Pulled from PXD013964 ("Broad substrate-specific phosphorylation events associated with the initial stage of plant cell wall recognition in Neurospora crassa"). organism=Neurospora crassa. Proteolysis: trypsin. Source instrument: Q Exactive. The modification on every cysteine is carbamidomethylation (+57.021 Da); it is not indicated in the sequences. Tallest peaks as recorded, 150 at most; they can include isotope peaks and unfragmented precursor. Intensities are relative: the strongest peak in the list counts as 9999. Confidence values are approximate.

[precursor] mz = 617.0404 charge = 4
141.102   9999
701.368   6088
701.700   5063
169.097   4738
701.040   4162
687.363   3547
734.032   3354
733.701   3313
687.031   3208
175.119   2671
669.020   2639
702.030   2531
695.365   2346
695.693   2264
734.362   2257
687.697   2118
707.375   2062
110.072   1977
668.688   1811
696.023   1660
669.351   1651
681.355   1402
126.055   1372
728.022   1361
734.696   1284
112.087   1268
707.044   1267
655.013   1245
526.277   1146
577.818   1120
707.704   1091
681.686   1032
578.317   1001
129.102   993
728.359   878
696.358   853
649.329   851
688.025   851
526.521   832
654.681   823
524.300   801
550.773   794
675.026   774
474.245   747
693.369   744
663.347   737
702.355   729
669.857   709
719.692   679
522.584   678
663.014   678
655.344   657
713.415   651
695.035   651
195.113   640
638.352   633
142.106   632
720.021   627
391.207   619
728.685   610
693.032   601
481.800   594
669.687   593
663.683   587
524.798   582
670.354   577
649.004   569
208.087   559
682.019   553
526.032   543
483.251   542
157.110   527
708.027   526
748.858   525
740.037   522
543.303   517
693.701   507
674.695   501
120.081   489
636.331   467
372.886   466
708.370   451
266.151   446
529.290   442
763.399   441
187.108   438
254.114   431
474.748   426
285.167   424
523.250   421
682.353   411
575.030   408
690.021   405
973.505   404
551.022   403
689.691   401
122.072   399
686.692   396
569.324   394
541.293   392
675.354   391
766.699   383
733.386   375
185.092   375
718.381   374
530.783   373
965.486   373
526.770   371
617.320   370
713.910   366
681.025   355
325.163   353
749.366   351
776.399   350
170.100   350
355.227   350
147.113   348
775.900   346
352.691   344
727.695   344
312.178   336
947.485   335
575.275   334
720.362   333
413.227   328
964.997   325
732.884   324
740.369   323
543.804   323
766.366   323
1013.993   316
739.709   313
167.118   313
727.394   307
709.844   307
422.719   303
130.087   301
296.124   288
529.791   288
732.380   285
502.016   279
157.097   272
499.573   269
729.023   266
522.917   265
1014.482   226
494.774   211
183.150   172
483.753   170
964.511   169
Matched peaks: 141.102 a(2)+, 169.097 b(2)+, 175.119 y(1)+, 110.072 immonium H, 112.087 immonium R-NH3, 474.245 y(8)-H3PO4++, 142.106 a(2)+ 13C, 391.207 y(6)++, 157.110 y(1)-H2O+, 266.151 b(3)+, 763.399 y(6)-H2O+, 474.748 y(8)-H3PO4++ 13C, 285.167 y(4)++, 569.324 y(4)+, 541.293 internal PGMVR, 170.100 b(2)+ 13C, 312.178 y(2)+, 947.485 y(8)-H3PO4+, 413.227 y(3)+
Candidate: APPPGMVRPPPRS[Phospho]PS[Phospho]PDRTHR
Confidence: 0.90
Modifications: phosphorylation on S13 and phosphorylation on S15
Chemical formula: C99H163N35O33P2S
Calculated mass: 2464.1348 Da
Mass error: -1.0 ppm
Matched intensity: 19%
Bond coverage: 7 of 20
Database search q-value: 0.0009
Source protein: Uncharacterized protein (NCU02972, Q1K949)
Protein's organism: Neurospora crassa
Order taken from the database: A1-P2, P4-S15, P16-D17